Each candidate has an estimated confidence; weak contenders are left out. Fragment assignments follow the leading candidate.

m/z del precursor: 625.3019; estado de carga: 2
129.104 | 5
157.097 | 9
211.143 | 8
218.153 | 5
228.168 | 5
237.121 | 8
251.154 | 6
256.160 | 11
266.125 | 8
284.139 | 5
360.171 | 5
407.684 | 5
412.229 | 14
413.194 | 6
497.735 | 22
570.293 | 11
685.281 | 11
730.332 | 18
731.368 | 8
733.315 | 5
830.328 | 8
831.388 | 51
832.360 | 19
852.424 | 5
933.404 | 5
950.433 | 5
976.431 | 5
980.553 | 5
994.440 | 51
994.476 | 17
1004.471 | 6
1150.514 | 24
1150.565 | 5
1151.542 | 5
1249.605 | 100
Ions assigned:
218.153 → y2
412.229 → y3
570.293 → y5
730.332 → y6
831.388 → y7
994.440 → y8
1150.514 → y10
157.097 → b2
407.684 → y7-NH3^2+
976.431 → y8-H2O
129.104 → a2
228.168 → a3
1249.605 → p
266.125 → int H[+57.0215]A
Top hit: VGVYTC[+57.0215]GTH[+57.0215]AK
Confidence: 90%
Runners-up: nothing close
Modified residues: carbamidomethylation on C6 and carbamidomethylation on H9 | Chemical formula: C53H84N16O17S | Calculated monoisotopic mass: 1248.5921 Da | Precursor error: -2.3 ppm | Intensity explained: 64% | Cleavages seen: 8 of 10 | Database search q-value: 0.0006 | Observed mass: 1248.589 Da | Residues the ladder does not order: G7-T8, A10-K11

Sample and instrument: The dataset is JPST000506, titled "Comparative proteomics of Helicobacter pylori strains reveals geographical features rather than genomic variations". Experimental condition: organism: Helicobacter pylori. The enzyme used for digestion was trypsin.